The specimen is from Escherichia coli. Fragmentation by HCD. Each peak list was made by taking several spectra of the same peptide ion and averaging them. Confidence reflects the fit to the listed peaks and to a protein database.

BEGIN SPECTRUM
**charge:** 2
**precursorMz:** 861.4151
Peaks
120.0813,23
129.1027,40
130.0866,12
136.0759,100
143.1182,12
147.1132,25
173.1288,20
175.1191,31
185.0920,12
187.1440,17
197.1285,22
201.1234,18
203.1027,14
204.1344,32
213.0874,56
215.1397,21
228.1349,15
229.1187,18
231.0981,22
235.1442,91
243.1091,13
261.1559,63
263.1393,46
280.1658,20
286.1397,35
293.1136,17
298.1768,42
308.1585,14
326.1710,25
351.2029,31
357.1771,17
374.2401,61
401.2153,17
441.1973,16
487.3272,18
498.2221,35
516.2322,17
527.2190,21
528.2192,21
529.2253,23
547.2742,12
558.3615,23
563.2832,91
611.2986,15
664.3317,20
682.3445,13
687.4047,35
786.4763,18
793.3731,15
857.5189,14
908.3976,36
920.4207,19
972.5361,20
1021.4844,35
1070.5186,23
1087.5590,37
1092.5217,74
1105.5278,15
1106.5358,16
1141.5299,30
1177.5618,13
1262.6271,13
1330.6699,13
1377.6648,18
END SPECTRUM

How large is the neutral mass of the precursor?
1720.816 Da, which is the difference m/z − 1.00728 multiplied by 2.

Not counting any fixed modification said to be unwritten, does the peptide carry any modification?
Yes, as follows: formylation on S4.

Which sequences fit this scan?
VYES[+27.9949]QDDAVEAILGGK - near certain

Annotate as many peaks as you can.
- 147.11: y1
- 204.13: y2
- 261.16: y3
- 374.24: y4
- 487.33: y5
- 558.36: y6
- 687.40: y7
- 786.48: y8
- 972.54: y10
- 1087.56: y11
- 263.14: b2
- 129.10: y1-H2O
- 130.09: y1-NH3
- 235.14: a2
- 228.13: internal-LGG
- 286.14: internal-DAV
- 136.08: imm. Y

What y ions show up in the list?
y1, y2, y3, y4, y5, y6, y7, y8, y10 and y11.

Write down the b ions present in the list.
b2.

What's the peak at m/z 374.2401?
The m/z 374.2401 peak is y4, meaning the last 4 residues (LGGK), charge 1+.

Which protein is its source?
Dihydroxy-acid dehydratase (ilvD, P05791), residues 454 to 469.